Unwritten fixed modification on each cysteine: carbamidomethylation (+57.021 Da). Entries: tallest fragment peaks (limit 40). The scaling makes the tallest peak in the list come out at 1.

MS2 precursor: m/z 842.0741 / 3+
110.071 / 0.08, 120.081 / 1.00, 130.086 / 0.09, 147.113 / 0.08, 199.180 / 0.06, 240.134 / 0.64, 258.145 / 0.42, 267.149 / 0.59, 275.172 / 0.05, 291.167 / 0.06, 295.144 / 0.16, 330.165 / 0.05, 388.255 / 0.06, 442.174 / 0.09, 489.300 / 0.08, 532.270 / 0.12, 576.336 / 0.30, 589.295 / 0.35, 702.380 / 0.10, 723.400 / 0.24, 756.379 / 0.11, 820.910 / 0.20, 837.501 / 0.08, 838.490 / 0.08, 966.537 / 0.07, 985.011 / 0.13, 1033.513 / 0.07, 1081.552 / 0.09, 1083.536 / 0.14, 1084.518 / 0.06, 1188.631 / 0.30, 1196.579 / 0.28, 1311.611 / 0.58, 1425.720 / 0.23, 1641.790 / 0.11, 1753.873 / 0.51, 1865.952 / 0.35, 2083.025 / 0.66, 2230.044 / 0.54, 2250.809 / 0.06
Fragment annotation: y1 +K = 147.113, y3 +SG = 291.167, y6 +PSG = 532.270, y7 +G = 589.295, y8 +I = 702.380, y12 = 1188.631, y15^2+ +ADH = 756.379, y16^2+ +E = 820.910, y17 +I = 1753.873, y20 +DTL = 2083.025, y21 +M[Oxidation] = 2230.044, b2 +FF = 295.144, b3 +M[Oxidation] = 442.174, b9 = 1084.518, y1-NH3 = 130.086, y20-NH3^2+ = 1033.513, a2 = 267.149, int DTL = 330.165, imm(H) = 110.071, imm(F) = 120.081
Peptide matches:
1. FFM[Oxidation]DTLIEADHPLM[Dioxidation]LIGPSGSGK - 90%
Mods: oxidation on M3 and dioxidation on M14
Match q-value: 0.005

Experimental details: Sample source (organism): Drosophila melanogaster. Conditions of this sample: strain: w1118; material: sperm from seminal vesicles; time: 7 days old; medium: cornmeal medium. Protease: trypsin. Run on Q Exactive.